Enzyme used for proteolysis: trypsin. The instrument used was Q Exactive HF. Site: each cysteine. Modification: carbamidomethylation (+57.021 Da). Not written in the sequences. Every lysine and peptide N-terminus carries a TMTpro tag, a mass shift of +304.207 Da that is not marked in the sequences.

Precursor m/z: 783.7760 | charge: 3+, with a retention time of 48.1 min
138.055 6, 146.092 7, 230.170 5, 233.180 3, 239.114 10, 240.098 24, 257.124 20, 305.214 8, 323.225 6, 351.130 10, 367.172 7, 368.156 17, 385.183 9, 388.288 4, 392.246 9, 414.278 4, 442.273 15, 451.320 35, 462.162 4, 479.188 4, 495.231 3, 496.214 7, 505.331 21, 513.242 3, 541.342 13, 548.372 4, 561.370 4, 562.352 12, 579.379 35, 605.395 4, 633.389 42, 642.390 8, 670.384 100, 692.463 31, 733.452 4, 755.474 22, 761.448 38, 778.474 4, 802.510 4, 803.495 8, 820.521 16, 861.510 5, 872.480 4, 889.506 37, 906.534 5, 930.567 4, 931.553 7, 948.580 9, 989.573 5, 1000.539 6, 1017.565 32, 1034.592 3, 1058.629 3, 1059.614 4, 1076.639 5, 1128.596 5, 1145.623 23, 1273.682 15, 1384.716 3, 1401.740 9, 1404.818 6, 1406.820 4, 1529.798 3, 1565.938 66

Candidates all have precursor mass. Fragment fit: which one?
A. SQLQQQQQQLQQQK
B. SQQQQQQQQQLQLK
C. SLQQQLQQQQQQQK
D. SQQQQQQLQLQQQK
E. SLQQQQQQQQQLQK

E fits best. Matches among the b and y ions: 12 for A, 3 for B, 7 for C, 7 for D and 16 for E.

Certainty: 0.99
Annotated peaks:
m/z 257.124: internal-QQ
m/z 305.214: intact tag
m/z 385.183: internal-QQQ
m/z 392.246: b1+
m/z 451.320: y1+
m/z 505.331: b2+
m/z 513.242: internal-QQQQ
m/z 561.370: y2-H2O+
m/z 562.352: y2-NH3+
m/z 579.379: y2+
m/z 605.395: a3+
m/z 633.389: b3+
m/z 692.463: y3+
m/z 733.452: a4+
m/z 761.448: b4+
m/z 802.510: y4-H2O+
m/z 803.495: y4-NH3+
m/z 820.521: y4+
m/z 861.510: a5+
m/z 872.480: b5-NH3+
m/z 889.506: b5+
m/z 931.553: y5-NH3+
m/z 948.580: y5+
m/z 989.573: a6+
m/z 1000.539: b6-NH3+
m/z 1017.565: b6+
m/z 1059.614: y6-NH3+
m/z 1076.639: y6+
m/z 1128.596: b7-NH3+
m/z 1145.623: b7+
m/z 1273.682: b8+
m/z 1384.716: b9-NH3+
m/z 1401.740: b9+
m/z 1529.798: b10+